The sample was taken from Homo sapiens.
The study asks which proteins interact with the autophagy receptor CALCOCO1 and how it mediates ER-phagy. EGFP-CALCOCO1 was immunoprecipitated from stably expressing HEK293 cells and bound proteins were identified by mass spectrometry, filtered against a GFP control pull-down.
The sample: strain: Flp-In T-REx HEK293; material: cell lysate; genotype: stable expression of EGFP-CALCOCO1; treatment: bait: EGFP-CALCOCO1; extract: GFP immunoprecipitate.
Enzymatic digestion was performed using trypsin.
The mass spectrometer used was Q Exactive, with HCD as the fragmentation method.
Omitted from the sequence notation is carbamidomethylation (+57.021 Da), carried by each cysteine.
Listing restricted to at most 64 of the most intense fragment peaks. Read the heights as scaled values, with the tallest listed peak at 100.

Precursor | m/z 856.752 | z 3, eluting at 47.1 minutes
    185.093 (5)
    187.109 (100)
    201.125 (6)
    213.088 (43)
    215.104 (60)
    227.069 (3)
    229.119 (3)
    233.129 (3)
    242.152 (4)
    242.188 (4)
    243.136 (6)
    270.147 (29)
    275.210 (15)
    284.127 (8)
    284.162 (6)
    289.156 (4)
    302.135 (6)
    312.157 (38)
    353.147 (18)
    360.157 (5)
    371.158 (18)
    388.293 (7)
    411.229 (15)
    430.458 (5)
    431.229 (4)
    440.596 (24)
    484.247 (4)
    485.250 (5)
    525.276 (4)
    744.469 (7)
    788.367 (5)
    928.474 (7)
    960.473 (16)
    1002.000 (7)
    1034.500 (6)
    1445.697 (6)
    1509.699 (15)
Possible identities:
- DVSSLFPDVVNCM[Oxidation]QTDNLELKK (0.90)
Chemical formula: C109H178N28O39S2 | Monoisotopic mass: 2567.2247 Da | Intensity explained: 73% | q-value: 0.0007 | Order not fixed by the main ion series: D1-V2, S4-V9, N11-D16, N17-E19
Peak assignments: 185.093 [int PD-CO], 187.109 [a2], 201.125 [int SL], 213.088 [int PD], 215.104 [b2], 242.188 [int LK], 243.136 [int LE], 275.210 [y2], 284.127 [b3-H2O], 302.135 [b3], 312.157 [int PDV], 360.157 [int FPD], 371.158 [b4-H2O], 388.293 [y3], 411.229 [int PDVV], 484.247 [b5-H2O], 744.469 [y6], 960.473 [b9], 1509.699 [y12]